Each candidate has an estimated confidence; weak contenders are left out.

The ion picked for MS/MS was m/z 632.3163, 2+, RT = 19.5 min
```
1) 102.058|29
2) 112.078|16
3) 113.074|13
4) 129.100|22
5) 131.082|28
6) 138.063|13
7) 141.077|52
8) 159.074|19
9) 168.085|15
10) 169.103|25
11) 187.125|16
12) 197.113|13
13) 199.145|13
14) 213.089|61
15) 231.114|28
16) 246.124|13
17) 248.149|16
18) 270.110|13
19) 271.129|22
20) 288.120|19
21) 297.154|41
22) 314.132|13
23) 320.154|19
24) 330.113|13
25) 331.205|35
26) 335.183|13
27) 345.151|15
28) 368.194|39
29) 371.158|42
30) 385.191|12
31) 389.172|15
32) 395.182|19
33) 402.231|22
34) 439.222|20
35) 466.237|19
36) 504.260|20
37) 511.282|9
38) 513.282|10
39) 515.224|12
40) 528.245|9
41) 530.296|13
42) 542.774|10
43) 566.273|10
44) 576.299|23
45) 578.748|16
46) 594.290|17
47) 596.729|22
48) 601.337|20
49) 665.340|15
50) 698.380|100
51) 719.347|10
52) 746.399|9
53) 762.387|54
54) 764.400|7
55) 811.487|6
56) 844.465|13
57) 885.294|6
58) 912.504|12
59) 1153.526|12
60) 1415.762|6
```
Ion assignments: [(466.237, "y4"), (594.290, "y5 +Q"), (665.340, "y6 +A"), (762.387, "y7 +P"), (159.074, "b2 +GT"), (288.120, "b3 +E"), (389.172, "b4 +T"), (530.296, "y5-64"), (601.337, "y6-64"), (270.110, "b3-18"), (371.158, "b4-18"), (131.082, "a2")]
Best match: GTETLPAQAM(+15.99)TK
Estimated probability: 99%
Modified residues: oxidation on M10
Formula: C52H90N14O20S
Calculated monoisotopic mass: 1262.6177 Da
Precursor error: +0.3 ppm
Explained intensity: 22%
Bond coverage: 7 of 11
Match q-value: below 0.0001
Source protein: 5-methyltetrahydropteroyltriglutamate--homocysteine methyltransferase (metE, Q8NRB3)
Protein positions: 108-119
Species: Corynebacterium glutamicum
Neutral mass: 1262.618 Da
Order not shown by the fragments: G1-T2, A9-K12

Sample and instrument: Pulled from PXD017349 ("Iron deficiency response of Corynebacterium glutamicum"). The sample is from Corynebacterium glutamicum ATCC 13032. Sample conditions: strain: ATCC 13032; genotype: wild type; material: cells; medium: glucose minimal medium; time: late exponential phase; treatment: regular iron; dose: 36 µM iron. The proteins had been digested by trypsin. Analysis was carried out on TripleTOF 6600.